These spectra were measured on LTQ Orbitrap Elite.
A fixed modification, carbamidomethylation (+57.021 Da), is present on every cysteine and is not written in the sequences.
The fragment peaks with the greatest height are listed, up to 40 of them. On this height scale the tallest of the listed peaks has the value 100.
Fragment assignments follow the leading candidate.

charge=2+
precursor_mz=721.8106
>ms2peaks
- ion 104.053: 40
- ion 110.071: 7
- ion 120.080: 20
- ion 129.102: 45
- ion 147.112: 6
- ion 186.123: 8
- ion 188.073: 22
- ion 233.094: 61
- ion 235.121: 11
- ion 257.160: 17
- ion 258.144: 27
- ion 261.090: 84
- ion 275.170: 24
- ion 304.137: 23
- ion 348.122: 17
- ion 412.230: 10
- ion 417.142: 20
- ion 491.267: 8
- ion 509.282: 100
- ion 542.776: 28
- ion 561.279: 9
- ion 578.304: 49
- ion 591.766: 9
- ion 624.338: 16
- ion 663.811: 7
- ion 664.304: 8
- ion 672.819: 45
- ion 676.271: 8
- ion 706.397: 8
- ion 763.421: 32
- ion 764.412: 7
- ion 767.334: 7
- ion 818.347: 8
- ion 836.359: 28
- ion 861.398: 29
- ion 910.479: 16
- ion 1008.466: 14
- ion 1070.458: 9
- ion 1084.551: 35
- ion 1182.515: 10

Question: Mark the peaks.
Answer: 147.112 -> y1; 275.170 -> y2; 412.230 -> y3; 509.282 -> y4; 676.271 -> y5; 861.398 -> y7; 1008.466 -> y8; 1182.515 -> y10; 591.766 -> y10++; 261.090 -> b2; 348.122 -> b3; 767.334 -> b7; 129.102 -> y1-H2O; 257.160 -> y2-H2O; 258.144 -> y2-NH3; 491.267 -> y4-H2O; 578.304 -> y5-H3PO4; 706.397 -> y6-H3PO4; 763.421 -> y7-H3PO4; 910.479 -> y8-H3PO4; 1084.551 -> y10-H3PO4; 542.776 -> y10-H3PO4++; 417.142 -> b4-H2O; 836.359 -> b8-H3PO4; 1070.458 -> b10-H3PO4; 233.094 -> a2; 672.819 -> p-H3PO4++; 186.123 -> int. GK; 235.121 -> int. PH; 104.053 -> immonium M; 110.071 -> immonium H; 120.080 -> immonium F; 764.412 -> y7-H3PO4 13C

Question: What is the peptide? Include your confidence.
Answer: MESSFGKS[Phospho]PHQK
Match probability: 99%
Other candidates: -

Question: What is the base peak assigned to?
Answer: m/z 509.282 represents y4, namely the last 4 residues (PHQK), charge 1+.